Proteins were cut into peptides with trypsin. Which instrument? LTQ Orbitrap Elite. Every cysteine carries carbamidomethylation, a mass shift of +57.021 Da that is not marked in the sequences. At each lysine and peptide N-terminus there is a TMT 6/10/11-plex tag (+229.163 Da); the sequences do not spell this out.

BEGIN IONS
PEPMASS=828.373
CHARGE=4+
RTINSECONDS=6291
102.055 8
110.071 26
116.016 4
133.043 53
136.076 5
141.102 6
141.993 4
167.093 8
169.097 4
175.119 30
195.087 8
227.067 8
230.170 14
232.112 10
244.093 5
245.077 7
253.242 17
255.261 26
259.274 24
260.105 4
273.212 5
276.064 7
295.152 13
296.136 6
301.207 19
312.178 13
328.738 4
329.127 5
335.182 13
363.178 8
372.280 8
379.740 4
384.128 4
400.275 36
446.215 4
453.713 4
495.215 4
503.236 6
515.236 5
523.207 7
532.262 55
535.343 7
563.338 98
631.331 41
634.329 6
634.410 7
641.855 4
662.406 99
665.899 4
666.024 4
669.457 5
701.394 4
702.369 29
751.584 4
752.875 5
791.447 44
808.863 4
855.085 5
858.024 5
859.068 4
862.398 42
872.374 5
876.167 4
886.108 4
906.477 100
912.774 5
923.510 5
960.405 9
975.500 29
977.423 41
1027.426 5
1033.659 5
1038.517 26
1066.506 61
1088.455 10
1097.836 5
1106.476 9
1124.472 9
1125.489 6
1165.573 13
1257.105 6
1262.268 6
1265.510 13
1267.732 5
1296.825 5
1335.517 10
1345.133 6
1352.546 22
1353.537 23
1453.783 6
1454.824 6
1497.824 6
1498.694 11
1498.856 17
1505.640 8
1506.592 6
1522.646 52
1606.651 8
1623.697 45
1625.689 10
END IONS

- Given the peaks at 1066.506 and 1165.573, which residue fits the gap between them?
  Peak-to-peak difference 99.067; matches valine (V), residue mass 99.068.

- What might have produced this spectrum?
  AVYVEDCVCPAGHTGLSCQDCAVGYHR
Chance of being right: 0.99

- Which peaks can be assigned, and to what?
  906.477 is b_6, 662.406 is b_4, 563.338 is b_3, 1066.506 is b_7, 532.262 is y_4, 133.043 is Imm-C(cam), 1522.646 is y_13, 1623.697 is y_14, 791.447 is b_5, 862.398 is y_7, 631.331 is y_5, 977.423 is y_8, 400.275 is b_2, 175.119 is y_1, 702.369 is y_6, 110.071 is Imm-H, 1038.517 is a_7, 1352.546 is y_11, 301.207 is b_1, 230.170 is whole tag, 1265.510 is y_10, 312.178 is y_2, 295.152 is y_2-NH3, 1165.573 is b_8, 232.112 is CV-CO internal, 1335.517 is y_11-NH3, 1088.455 is y_9-NH3, 960.405 is y_8-NH3, 167.093 is GH-CO internal, 195.087 is GH internal, 1505.640 is y_26++, 372.280 is a_2, 363.178 is PAGH internal, 227.067 is ED-H2O internal, 102.055 is Imm-E, 535.343 is a_3, 634.410 is a_4, 276.064 is DC internal, 245.077 is ED internal, 296.136 is GHT internal, 141.102 is PA-CO internal, 273.212 is a_1, 872.374 is y_15-NH3++, 515.236 is y_4-NH3, 329.127 is CPA internal, 244.093 is QD internal, 136.076 is Imm-Y, 169.097 is PA internal, 260.105 is CV internal